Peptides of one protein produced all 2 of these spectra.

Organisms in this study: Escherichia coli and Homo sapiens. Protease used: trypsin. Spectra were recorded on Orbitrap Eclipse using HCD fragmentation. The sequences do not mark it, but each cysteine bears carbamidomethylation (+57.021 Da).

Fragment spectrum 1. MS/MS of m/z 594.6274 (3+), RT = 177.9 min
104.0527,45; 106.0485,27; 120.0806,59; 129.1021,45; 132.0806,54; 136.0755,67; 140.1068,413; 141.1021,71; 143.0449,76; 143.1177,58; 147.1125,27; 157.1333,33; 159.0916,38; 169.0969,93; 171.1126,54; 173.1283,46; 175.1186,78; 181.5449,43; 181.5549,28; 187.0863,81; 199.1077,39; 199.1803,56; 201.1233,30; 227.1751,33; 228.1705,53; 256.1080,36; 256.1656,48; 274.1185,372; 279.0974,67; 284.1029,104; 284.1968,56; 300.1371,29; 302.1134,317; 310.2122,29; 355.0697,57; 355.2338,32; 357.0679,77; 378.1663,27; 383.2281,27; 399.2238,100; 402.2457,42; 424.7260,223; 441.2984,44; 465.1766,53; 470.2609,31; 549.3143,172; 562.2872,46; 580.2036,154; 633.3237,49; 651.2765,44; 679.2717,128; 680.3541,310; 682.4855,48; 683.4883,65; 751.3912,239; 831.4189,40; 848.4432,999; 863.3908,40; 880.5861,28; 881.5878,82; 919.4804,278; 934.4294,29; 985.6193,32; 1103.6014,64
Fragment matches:
y7	848.44
a2	274.12
b2	302.11
y5	680.35
y8	919.48
y6	751.39
y7^2	424.73
y4	549.31
b4	580.20
b5	679.27
b2-H2O	284.10
internal-DVK[Propionyl]	399.22
internal-AP	169.10
y1	175.12
internal-AP-CO	141.10
imm Y	136.08
internal-YD	279.10
y9	1103.60
imm F	120.08
internal-VK[Propionyl]	284.20
internal-K[Propionyl]A-CO	228.17
b3	465.18
internal-K[Propionyl]A	256.17
internal-YDVK[Propionyl]	562.29
imm M	104.05
a5	651.28
y3	402.25
y7-NH3	831.42
b6	863.39
imm W	159.09
internal-VK[Propionyl]A	355.23
internal-DVK[Propionyl]A	470.26
b7	934.43
internal-PAM	300.14
internal-YDV	378.17
Top candidate: DWYDVK[Propionyl]APAMFNIR, 0.90

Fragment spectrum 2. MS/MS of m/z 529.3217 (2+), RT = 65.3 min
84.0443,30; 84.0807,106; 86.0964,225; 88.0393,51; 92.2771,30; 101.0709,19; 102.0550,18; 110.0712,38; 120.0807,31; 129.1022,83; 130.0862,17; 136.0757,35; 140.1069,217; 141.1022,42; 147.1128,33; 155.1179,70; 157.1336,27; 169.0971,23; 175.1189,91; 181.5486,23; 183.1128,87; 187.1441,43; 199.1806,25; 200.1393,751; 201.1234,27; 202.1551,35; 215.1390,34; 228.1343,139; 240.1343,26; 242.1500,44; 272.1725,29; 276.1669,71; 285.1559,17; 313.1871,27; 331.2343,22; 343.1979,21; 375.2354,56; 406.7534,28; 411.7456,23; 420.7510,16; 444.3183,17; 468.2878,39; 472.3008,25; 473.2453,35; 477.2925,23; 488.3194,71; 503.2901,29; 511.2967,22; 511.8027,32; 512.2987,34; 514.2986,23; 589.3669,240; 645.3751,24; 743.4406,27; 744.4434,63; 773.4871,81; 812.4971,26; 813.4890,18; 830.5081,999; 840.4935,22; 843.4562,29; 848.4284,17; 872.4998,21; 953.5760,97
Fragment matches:
y7	830.51
a2	200.14
y5	589.37
imm L/I	86.10
b2	228.13
y1	175.12
internal-VT-H2O	183.11
y6	773.49
y4	488.32
y2	276.17
y3	375.24
internal-GK[Propionyl]	242.15
internal-TL-CO	187.14
internal-TL	215.14
y7-H2O^2	406.75
internal-VT	201.12
y7-H2O	812.50
y8^2	472.30
internal-GK[Propionyl]T	343.20
y7-NH3	813.49
b3	285.16
Top candidate: NIGK[Propionyl]TLVTR, 0.90

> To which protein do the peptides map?
Small ribosomal subunit protein eS1 (RPS3A, P61247, Homo sapiens).

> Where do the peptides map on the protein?
DWYDVKAPAMFNIR (29-42), NIGKTLVTR (43-51).

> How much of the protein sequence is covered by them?
Together they cover 23 out of 264 residues (9%).